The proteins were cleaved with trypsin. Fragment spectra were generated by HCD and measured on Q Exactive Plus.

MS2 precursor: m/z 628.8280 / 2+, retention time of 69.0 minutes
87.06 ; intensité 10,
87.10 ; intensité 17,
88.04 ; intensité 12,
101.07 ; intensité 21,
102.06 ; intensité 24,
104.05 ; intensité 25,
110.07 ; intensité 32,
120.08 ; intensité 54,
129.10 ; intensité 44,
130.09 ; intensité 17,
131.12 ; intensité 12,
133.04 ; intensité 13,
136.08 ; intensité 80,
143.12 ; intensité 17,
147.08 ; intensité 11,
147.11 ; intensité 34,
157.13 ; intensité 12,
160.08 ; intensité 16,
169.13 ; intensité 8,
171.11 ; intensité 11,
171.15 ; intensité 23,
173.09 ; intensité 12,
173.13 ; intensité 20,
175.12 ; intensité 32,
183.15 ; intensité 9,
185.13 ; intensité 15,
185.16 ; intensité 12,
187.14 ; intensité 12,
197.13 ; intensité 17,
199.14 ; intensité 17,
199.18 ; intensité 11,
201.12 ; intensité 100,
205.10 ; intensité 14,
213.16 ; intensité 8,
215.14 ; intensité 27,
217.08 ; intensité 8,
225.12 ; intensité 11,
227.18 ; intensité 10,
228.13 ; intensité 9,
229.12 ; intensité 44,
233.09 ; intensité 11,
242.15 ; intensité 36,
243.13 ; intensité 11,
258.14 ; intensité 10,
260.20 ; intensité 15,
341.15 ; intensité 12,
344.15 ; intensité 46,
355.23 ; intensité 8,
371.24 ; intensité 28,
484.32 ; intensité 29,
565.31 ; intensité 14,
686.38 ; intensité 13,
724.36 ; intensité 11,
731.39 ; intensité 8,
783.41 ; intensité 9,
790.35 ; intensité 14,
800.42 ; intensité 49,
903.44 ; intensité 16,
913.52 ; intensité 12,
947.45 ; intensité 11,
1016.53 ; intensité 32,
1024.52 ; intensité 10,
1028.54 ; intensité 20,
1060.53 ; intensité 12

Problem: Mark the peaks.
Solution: y1 +R (175.12); y3 +PV (371.24); y4 +I (484.32); y6 +SD (686.38); y7 +N (800.42); y8 +I (913.52); y9 +D (1028.54); b2 +DL (229.12); b3 +D (344.15); y7-NH3 (783.41); a1 (88.04); a2 (201.12); imm N (87.06)

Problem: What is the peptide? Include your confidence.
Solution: DLDINSDIPVR
Assignment confidence: 99%